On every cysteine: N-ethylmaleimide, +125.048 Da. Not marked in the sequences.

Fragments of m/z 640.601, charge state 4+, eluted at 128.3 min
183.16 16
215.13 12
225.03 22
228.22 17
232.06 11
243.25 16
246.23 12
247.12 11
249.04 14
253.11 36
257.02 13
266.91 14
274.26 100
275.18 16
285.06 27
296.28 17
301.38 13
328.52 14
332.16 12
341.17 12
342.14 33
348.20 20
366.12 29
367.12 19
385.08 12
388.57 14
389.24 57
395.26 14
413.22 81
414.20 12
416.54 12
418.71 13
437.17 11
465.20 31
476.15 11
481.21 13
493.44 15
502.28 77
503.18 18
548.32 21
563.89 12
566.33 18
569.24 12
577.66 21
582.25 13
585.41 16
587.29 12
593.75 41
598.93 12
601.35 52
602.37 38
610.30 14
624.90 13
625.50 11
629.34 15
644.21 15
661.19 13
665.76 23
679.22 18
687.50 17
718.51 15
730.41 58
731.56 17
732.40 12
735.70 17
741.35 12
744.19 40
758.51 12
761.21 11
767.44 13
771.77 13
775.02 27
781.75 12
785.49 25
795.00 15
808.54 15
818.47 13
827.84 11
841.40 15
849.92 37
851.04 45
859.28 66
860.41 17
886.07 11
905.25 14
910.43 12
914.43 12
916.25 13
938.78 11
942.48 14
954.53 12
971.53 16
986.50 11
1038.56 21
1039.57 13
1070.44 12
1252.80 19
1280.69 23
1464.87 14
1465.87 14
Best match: N[Deamidated]HLVTLPEAIHFLTEIEVLDVR, 0.98
Mods: deamidation on N1
Elemental formula: C117H187N29O35
Explained intensity: 37%
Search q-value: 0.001
Protein: Protein flightless-1 homolog (FLII, Q13045)
Protein's organism: Homo sapiens
Measured neutral mass: 2558.375 Da
Ion assignments:
y2	274.26
y4	502.28
b15^2	859.28
y6	730.41
y3	389.24
y5	601.35
y10^2	593.75
b13^2	744.19
b15-H2O^2	849.92
b2	253.11
b4	465.20
b3	366.12
b5-H2O	548.32
b3-H2O	348.20
b5	566.33
y4 iso1	503.18
b12^2	687.50
y6 iso1	731.56
y5^2	301.38
y8-H2O	954.53

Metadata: Species in the dataset: Homo sapiens and Mus musculus. The study asks whether disrupting selenocysteine metabolism upstream of GPX4 drives oxidative cell death, measuring protein S-cysteinylation. PSTK-knockout human HT-1080 cells and Txnrd1-knockout mouse Pfa1 cells were treated with or without buthionine sulfoximine to deplete glutathione, in the presence of liproxstatin-1, and cysteinylated, NEM-capped and unmodified cysteines were quantified in the same run. Recorded for this sample: extract: in-gel tryptic digest. The proteins underwent trypsin digestion. Instrument: Orbitrap Fusion Lumos, HCD. Fragment m/z values are accurate only to about 0.5.